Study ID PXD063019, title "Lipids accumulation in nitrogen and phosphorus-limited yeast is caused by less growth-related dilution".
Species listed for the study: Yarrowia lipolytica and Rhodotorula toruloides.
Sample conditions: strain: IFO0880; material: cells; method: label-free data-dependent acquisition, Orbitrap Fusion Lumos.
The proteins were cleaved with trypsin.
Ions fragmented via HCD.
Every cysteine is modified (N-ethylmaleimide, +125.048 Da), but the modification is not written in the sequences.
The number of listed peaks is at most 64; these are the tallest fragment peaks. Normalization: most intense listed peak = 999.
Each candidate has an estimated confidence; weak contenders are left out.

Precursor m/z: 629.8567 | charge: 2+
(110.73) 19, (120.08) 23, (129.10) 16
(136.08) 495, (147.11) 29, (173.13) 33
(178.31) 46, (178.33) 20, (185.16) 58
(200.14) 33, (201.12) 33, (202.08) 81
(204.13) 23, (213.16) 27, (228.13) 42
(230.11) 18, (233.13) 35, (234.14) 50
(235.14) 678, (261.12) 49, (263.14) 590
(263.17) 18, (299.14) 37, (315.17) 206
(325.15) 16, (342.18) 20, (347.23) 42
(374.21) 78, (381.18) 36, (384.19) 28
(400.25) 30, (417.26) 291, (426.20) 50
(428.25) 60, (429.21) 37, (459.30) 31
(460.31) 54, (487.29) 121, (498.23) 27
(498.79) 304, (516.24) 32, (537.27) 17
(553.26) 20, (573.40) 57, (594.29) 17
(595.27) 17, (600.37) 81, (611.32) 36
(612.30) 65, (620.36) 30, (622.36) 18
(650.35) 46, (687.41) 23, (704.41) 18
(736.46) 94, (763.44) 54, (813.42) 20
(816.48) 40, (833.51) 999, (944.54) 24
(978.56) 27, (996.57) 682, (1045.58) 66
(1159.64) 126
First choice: VYYPYLLISK
Confidence in the match: 99%
Calculated mass: 1257.7009 Da; Error: -1.6 ppm; Intensity explained: 78%; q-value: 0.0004; Order taken from the database: none
Peak annotations: y1+ +K 147.11 | y2+ +S 234.14 | y3+ +I 347.23 | y4+ +L 460.31 | y5+ +L 573.40 | y6+ +Y 736.46 | y7+ +P 833.51 | y7++ 417.26 | y8+ +Y 996.57 | y8++ 498.79 | y9+ +Y 1159.64 | b2+ +VY 263.14 | b3+ +Y 426.20 | y1-H2O+ 129.10 | y7-NH3+ 816.48 | y8-H2O+ 978.56 | a2+ 235.14 | int IS-CO 173.13 | int IS 201.12 | int YP-CO 233.13 | int YP 261.12 | int PYL 374.21 | int PYLL 487.29 | int YPYL 537.27 | int PYLLI 600.37 | int PYLLIS 687.41 | immonium Y 136.08